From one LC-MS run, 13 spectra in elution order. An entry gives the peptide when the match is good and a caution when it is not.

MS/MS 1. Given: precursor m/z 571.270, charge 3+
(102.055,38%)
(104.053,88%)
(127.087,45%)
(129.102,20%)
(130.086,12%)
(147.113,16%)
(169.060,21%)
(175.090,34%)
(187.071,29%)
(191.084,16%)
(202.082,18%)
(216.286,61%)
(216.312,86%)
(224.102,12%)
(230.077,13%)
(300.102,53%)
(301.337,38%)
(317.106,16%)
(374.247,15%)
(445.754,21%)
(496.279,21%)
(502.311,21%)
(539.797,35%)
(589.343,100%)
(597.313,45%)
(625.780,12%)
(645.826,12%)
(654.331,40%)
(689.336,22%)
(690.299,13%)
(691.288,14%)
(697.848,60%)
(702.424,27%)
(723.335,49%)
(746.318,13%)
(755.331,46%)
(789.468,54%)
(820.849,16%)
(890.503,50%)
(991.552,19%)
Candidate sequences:
1. EGMSNN(+0.98)STTSISQARK	0.90
2. EGMSN(+0.98)NSTTSISQARK	0.10
Positional isomers that this scan does not fully resolve.
Molecular formula: C66H114N22O29S | Cleavages seen: 13 of 15 | Precursor neutral mass: 1710.788 Da | Order not fixed by the main ion series: E1-G2, A14-R15
Assigned peaks (first sequence):
- 102.055: a1
- 104.053: imm. M
- 129.102: y1-18
- 130.086: y1-17
- 147.113: y1
- 169.060: b2-18
- 187.071: b2
- 202.082: internal-SN
- 230.077: internal-NN(+0.98)
- 300.102: b3-18
- 374.247: y3
- 445.754: y8(2+)
- 496.279: y9(2+)
- 502.311: y4
- 539.797: y10(2+)
- 589.343: y5
- 597.313: y11(2+)
- 645.826: y12-17(2+)
- 654.331: y12(2+)
- 689.336: y13-17(2+)
- 697.848: y13(2+)
- 702.424: y6
- 789.468: y7
- 890.503: y8
- 991.552: y9

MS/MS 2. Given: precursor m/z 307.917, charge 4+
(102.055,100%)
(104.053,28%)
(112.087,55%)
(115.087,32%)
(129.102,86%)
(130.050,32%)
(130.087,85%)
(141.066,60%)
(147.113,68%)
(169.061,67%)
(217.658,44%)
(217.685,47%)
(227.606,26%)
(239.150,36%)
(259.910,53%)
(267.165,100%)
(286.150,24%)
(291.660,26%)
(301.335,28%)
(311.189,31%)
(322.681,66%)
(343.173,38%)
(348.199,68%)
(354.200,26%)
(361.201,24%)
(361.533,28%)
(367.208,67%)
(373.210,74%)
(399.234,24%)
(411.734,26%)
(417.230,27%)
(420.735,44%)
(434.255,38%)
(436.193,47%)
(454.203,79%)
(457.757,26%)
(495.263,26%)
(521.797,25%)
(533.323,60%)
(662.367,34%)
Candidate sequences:
1. EGE(-18.01)RLEVRMK	0.65
2. E(-18.01)GERLEVRMK	0.10
3. EGERLE(-18.01)VRMK	0.05
Positional isomers that this scan does not fully resolve.
Precursor neutral mass: 1227.639 Da
Assigned peaks (first sequence):
- 102.055: a1
- 104.053: imm. M
- 112.087: imm. R-17
- 129.102: y1-18
- 130.087: y1-17
- 147.113: y1
- 169.061: b2-18
- 227.606: b4(2+)
- 267.165: y4(2+)
- 311.189: y7(3+)
- 322.681: y5-18(2+)
- 348.199: y8(3+)
- 367.208: y9(3+)
- 399.234: internal-RLE
- 417.230: y3-17
- 434.255: y3
- 436.193: b4-18
- 454.203: b4
- 521.797: y8(2+)
- 533.323: y4
- 662.367: y5

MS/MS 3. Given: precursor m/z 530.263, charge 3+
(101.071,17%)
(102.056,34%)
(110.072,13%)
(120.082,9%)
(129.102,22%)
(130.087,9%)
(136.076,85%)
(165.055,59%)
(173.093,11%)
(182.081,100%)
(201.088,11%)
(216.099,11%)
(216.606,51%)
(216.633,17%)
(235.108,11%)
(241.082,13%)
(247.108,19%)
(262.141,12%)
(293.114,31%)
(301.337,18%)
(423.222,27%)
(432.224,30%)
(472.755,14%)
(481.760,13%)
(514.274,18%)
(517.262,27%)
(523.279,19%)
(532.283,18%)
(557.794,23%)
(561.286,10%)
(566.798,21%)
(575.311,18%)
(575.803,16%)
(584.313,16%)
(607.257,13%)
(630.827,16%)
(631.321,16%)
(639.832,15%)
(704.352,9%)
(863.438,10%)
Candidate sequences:
1. EAAAHRVQVTSQEY	0.99
Molecular formula: C67H105N21O24 | Cleavages seen: 7 of 13 | Precursor neutral mass: 1587.767 Da | Order not fixed by the main ion series: E1-A2, A3-Q8
Assigned peaks:
- 101.071: imm. Q
- 102.056: a1
- 110.072: imm. H
- 136.076: imm. Y
- 173.093: a2
- 182.081: y1
- 201.088: b2
- 216.099: internal-SQ
- 293.114: y2-18
- 423.222: b8-18(2+)
- 432.224: b8(2+)
- 472.755: b9-18(2+)
- 481.760: b9(2+)
- 523.279: b10-18(2+)
- 532.283: b10(2+)
- 566.798: b11-18(2+)
- 575.803: b11(2+)
- 630.827: b12-18(2+)
- 631.321: b12-17(2+)
- 639.832: b12(2+)
- 704.352: b13(2+)
- 863.438: b8

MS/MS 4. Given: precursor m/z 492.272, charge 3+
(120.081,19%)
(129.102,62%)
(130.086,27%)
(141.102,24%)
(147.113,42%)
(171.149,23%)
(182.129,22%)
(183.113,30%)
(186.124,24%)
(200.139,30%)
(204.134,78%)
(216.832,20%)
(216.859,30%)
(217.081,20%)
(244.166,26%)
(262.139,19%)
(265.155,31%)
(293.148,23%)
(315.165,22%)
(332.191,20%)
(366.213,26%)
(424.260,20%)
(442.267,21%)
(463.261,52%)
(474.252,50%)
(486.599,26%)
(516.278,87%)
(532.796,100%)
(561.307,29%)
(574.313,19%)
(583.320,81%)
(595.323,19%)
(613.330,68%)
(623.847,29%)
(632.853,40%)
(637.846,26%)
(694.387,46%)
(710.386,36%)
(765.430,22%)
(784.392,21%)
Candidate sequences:
1. N(-17.03)IVTPRTPPPSQGK	0.75
Precursor neutral mass: 1473.794 Da
Assigned peaks:
- 129.102: y1-18
- 130.086: y1-17
- 147.113: y1
- 183.113: a2
- 186.124: y2-18
- 204.134: y2
- 293.148: b3-17
- 315.165: y3-17
- 332.191: y3
- 486.599: p-17(3+)
- 516.278: y5
- 532.796: y10(2+)
- 574.313: y11-18(2+)
- 583.320: y11(2+)
- 595.323: y6-18
- 613.330: y6
- 623.847: y12-18(2+)
- 632.853: y12(2+)
- 710.386: y7
- 765.430: b7

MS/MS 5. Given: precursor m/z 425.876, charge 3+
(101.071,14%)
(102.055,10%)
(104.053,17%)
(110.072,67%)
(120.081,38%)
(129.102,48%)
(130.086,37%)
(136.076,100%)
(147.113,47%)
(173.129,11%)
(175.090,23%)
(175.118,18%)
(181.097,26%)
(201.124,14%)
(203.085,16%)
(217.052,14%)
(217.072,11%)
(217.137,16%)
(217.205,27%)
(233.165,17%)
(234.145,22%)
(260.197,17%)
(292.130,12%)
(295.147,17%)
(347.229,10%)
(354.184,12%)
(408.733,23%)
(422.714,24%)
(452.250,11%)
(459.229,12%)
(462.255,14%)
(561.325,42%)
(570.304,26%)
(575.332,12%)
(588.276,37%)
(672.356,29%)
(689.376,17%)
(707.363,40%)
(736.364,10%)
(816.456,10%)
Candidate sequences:
1. VCVEHHTFFR selected as M+1	0.99
Molecular formula: C58H83N17O14S | Cleavages seen: 6 of 9 | Precursor neutral mass: 1274.606 Da (M+1 peak) | Order not fixed by the main ion series: V3-E4, T7-F9
Assigned peaks:
- 102.055: imm. E
- 110.072: imm. H
- 120.081: imm. F
- 175.090: a2
- 175.118: y1
- 203.085: b2
- 354.184: y5(2+)
- 422.714: y6(2+)
- 570.304: y4
- 588.276: y9(2+)
- 707.363: y5

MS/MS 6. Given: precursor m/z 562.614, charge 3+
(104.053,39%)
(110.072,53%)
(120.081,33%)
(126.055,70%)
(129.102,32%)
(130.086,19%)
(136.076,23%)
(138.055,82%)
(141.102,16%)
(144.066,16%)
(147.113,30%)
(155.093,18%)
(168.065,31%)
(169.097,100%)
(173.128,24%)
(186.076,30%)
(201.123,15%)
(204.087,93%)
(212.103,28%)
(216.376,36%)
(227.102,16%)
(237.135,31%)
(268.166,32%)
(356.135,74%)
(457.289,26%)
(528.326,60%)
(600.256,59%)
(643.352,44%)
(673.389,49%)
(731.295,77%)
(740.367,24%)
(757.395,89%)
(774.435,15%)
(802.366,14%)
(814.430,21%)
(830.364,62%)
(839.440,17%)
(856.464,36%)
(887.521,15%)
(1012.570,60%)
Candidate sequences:
1. HW(+31.99)PFMVVNDAGRPK	0.90
Molecular formula: C76H112N22O20S | Cleavages seen: 9 of 13 | Precursor neutral mass: 1684.820 Da | Order not fixed by the main ion series: H1-W2, P3-F4, G11-P13
Assigned peaks:
- 104.053: imm. M
- 110.072: imm. H
- 120.081: imm. F
- 129.102: y1-18
- 130.086: y1-17
- 147.113: y1
- 356.135: b2
- 457.289: y4
- 528.326: y5
- 600.256: b4
- 643.352: y6
- 731.295: b5
- 740.367: y7-17
- 757.395: y7
- 802.366: a6
- 830.364: b6
- 839.440: y8-17
- 856.464: y8

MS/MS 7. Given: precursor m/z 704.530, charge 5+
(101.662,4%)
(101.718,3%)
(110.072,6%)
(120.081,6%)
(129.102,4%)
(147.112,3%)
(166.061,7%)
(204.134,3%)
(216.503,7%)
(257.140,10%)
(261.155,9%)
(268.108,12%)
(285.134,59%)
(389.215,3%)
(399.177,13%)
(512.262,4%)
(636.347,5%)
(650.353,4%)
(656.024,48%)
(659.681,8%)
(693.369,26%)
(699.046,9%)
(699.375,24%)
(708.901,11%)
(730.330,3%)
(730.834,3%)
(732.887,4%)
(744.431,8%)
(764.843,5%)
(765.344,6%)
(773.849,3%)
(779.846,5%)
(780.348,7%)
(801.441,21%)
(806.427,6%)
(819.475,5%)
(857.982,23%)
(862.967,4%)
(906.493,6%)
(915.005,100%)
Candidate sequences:
1. FRTPSELHN(+0.98)DNFSLSTIAEGSHPNDDPSAPHK	0.30
2. FRTPSELHNDN(+0.98)FSLSTIAEGSHPNDDPSAPHK	0.20
Positional isomers that this scan does not fully resolve.
Precursor neutral mass: 3517.614 Da
Assigned peaks (first sequence):
- 110.072: imm. H
- 120.081: imm. F
- 129.102: y1-18
- 147.112: y1
- 636.347: y6
- 730.330: b12(2+)
- 730.834: b12(2+) isotope
- 764.843: b13-18(2+)
- 765.344: b13-18(2+) isotope
- 773.849: b13(2+)
- 779.846: y15(2+)
- 780.348: y15(2+) isotope

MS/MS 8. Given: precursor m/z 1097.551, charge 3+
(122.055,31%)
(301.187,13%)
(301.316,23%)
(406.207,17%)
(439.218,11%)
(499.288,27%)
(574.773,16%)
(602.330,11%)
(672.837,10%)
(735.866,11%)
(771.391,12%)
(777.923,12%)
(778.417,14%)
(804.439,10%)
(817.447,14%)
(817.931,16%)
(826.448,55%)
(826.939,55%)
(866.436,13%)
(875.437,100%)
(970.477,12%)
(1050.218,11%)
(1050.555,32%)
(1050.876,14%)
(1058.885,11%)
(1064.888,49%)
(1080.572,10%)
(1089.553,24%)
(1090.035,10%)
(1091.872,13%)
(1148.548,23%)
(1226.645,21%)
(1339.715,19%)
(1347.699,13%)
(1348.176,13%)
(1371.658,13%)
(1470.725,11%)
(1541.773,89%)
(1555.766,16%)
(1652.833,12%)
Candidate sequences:
1. DYNPLLARQGQDVAPPPNPVPQRTS(+79.97)PTGPK	0.80
2. DYNPLLARQGQDVAPPPNPVPQRT(+79.97)SPTGPK	0.10
Positional isomers that this scan does not fully resolve.
Precursor neutral mass: 3289.631 Da
Assigned peaks (first sequence):
- 301.187: y3
- 406.207: internal-PPPN
- 499.288: y5
- 574.773: y10(2+)
- 602.330: internal-PPPNPV
- 672.837: y12(2+)
- 735.866: b13(2+)
- 771.391: b14(2+)
- 777.923: y15-98(2+)
- 826.448: y16-98(2+)
- 866.436: y16-18(2+)
- 875.437: y16(2+)
- 1064.888: p-98(3+)
- 1091.872: p-17(3+)
- 1148.548: y10
- 1347.699: b25-98(2+)
- 1371.658: b12
- 1470.725: b13
- 1541.773: b14
- 1555.766: y14
- 1652.833: y15

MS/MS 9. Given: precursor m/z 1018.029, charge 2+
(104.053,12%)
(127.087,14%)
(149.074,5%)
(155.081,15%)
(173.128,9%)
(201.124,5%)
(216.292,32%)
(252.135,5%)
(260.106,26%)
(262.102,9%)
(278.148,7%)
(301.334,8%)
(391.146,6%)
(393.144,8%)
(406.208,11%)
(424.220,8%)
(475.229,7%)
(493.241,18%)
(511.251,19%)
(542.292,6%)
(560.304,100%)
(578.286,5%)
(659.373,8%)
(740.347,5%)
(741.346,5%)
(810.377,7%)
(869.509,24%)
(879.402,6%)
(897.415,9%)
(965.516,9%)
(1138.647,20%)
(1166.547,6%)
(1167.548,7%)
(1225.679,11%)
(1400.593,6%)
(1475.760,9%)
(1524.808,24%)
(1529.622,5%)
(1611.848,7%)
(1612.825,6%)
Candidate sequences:
1. GPPTASPAMSPATPLVPGATSK	0.90
Molecular formula: C89H147N23O29S | Cleavages seen: 9 of 21 | Precursor neutral mass: 2034.043 Da | Order not fixed by the main ion series: G1-P2, T4-A5, P7-M9, P11-T13, P14-L15, P17-K22
Assigned peaks:
- 104.053: imm. M
- 127.087: a2
- 155.081: b2
- 252.135: b3
- 406.208: b5-18
- 424.220: b5
- 493.241: b6-18
- 511.251: b6
- 542.292: y6-18
- 560.304: y6
- 659.373: y7
- 810.377: b9
- 869.509: y9
- 879.402: b10-18
- 897.415: b10
- 1138.647: y12
- 1166.547: b13
- 1167.548: b13 isotope
- 1225.679: y13
- 1475.760: b16
- 1524.808: y16
- 1611.848: y17

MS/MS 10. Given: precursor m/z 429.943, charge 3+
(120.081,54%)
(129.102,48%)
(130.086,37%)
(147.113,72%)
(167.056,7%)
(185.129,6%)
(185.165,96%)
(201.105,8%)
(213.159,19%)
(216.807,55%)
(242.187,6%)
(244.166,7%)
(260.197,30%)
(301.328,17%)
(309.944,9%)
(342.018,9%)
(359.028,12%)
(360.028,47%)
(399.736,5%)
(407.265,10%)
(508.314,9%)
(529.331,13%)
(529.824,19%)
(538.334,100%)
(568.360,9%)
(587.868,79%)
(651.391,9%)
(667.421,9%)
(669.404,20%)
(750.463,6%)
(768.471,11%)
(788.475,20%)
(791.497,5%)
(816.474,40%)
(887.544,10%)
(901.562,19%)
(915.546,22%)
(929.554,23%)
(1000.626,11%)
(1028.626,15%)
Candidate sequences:
1. LVQRLGLTFLK	0.99
Molecular formula: C61H106N16O14 | Cleavages seen: 8 of 10 | Precursor neutral mass: 1286.807 Da | Order not fixed by the main ion series: Q3-R4, L5-G6
Assigned peaks:
- 120.081: imm. F
- 129.102: y1-18
- 130.086: y1-17
- 147.113: y1
- 185.165: a2
- 213.159: b2
- 242.187: y2-18
- 260.197: y2
- 407.265: y3
- 508.314: y4
- 529.331: y9-18(2+)
- 529.824: y9-17(2+)
- 538.334: y9(2+)
- 587.868: y10(2+)
- 667.421: b6
- 791.497: y7
- 1000.626: a9
- 1028.626: b9

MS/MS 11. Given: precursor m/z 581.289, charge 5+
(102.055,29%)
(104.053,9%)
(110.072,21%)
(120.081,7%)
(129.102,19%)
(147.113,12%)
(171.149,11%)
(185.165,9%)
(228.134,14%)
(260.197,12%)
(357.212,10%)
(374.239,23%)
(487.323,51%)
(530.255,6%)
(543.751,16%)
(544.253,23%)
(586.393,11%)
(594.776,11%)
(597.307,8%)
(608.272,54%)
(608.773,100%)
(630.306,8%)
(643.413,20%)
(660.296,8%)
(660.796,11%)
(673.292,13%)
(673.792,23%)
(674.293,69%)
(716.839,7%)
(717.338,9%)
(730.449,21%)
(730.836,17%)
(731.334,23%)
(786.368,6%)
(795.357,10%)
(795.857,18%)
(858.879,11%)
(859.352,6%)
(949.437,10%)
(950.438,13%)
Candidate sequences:
1. VVDAPGGGSMLVMEHLDMRYLSSHATK selected as M+1	0.55
2. DKIQQSKNQVVSSTNGELNTDDPTAGR	0.10
More than one peptide fits the precursor and some of the fragments.
Precursor neutral mass: 2901.409 Da (M+1 peak)
Assigned peaks (first sequence):
- 102.055: imm. E
- 104.053: imm. M
- 110.072: imm. H
- 129.102: y1-18
- 147.113: y1
- 171.149: a2
- 597.307: y10(2+)

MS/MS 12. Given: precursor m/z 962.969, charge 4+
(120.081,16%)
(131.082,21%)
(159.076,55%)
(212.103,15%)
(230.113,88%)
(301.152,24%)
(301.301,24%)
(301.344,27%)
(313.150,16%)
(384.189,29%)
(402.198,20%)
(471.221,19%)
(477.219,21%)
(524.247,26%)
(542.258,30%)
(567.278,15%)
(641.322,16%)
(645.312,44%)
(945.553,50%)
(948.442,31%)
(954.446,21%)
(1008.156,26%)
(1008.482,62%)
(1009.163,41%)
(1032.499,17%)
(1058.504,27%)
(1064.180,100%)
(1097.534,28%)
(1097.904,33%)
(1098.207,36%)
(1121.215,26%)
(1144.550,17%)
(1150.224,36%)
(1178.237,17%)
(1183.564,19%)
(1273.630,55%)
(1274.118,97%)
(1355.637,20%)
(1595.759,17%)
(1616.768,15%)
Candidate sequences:
1. SAAATSAVPAPNHQPEVFCNQIFINNEWHDAVSRK	0.60
Precursor neutral mass: 3847.847 Da
Assigned peaks:
- 120.081: imm. F
- 131.082: a2
- 159.076: b2
- 212.103: b3-18
- 230.113: b3
- 301.152: b4
- 384.189: b5-18
- 402.198: b5
- 471.221: b6-18
- 477.219: internal-PNHQ
- 542.258: b7-18
- 641.322: b8-18
- 645.312: internal-PAPNHQ
- 1008.156: y25(3+)
- 1008.482: y25(3+) isotope
- 1064.180: y27(3+)
- 1183.564: y31(3+)
- 1273.630: y21(2+)
- 1355.637: y11
- 1595.759: y27(2+)

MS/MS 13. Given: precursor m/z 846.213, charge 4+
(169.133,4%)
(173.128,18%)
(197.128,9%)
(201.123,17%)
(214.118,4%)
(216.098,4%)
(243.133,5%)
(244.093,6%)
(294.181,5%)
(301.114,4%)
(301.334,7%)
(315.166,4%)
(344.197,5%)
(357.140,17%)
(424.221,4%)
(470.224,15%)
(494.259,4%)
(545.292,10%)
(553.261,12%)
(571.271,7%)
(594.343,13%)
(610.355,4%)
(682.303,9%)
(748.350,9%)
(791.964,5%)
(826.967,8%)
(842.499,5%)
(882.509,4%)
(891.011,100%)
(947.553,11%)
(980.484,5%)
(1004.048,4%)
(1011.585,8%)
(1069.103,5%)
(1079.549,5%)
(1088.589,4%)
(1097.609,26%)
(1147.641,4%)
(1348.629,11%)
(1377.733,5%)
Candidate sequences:
1. TVVNTITGSTNVGDQLPTGQLSVVPWRRTGVK selected as M+1	0.75
2. TVVNTITGSTN(+0.98)VGDQLPTGQLSVVPWRRTGVK	0.15
The extra dalton could be deamidation or an isotope peak.
Precursor neutral mass: 3380.823 Da (M+1 peak)
Assigned peaks (first sequence):
- 169.133: internal-VP-28
- 173.128: a2
- 197.128: internal-VP
- 201.123: b2
- 214.118: internal-VN
- 216.098: internal-NT
- 244.093: internal-DQ
- 301.114: internal-GDQ
- 315.166: internal-VNT
- 594.343: y16(3+)
- 610.355: b6-18
- 791.964: y14(2+)
- 842.499: y15(2+)
- 882.509: y16-17(2+)
- 891.011: y16(2+)
- 947.553: y17(2+)
- 1011.585: y18(2+)
- 1069.103: y19(2+)
- 1088.589: y20-18(2+)
- 1097.609: y20(2+)

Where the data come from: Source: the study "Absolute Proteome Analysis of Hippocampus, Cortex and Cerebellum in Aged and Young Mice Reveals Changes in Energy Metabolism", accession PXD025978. Origin (species): Mus musculus. Experimental condition: strain: C57BL/10J; extract: SDS lysate, MED FASP LysC and trypsin digest. Digestion: trypsin. The peptide ions were fragmented by HCD; the mass spectrometer was Q Exactive HF.